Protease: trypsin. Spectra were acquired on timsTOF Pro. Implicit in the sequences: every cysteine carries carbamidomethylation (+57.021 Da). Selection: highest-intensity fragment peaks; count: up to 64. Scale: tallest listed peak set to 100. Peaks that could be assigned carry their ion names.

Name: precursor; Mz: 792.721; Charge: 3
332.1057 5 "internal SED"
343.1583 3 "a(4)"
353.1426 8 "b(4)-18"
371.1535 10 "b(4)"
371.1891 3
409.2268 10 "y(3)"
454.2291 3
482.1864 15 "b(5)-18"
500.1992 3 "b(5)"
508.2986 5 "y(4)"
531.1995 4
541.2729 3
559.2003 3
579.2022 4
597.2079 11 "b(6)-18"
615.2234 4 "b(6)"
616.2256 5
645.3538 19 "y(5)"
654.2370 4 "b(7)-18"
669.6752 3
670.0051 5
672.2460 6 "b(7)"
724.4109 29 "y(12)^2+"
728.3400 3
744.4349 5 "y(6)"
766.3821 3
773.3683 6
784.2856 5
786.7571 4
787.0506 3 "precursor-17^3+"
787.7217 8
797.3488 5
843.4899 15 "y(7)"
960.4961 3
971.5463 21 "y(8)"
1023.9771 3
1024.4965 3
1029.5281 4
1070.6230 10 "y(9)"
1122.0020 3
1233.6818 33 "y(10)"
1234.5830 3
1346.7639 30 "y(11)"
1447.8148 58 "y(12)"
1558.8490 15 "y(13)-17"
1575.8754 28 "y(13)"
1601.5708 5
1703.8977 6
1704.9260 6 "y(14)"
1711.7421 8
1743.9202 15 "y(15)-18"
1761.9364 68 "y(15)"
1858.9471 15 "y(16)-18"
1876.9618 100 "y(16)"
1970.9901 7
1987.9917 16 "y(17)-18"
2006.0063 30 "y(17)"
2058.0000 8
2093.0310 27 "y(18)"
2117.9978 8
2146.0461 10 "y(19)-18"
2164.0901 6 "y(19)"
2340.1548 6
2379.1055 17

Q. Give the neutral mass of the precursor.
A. 2375.141 Da, where the mass equals 3 times (m/z − 1.00728).

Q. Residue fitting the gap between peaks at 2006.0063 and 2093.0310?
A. Here the gap is 87.0247, a match for serine (S) with its residue mass of 87.0320.

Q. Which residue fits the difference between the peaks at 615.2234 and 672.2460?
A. Here the gap is 57.0226, a match for glycine (G) with its residue mass of 57.0215.

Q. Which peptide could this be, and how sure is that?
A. [Gln->pyro-Glu]-QTASEDGEQTLYVQVVHVHPR 99%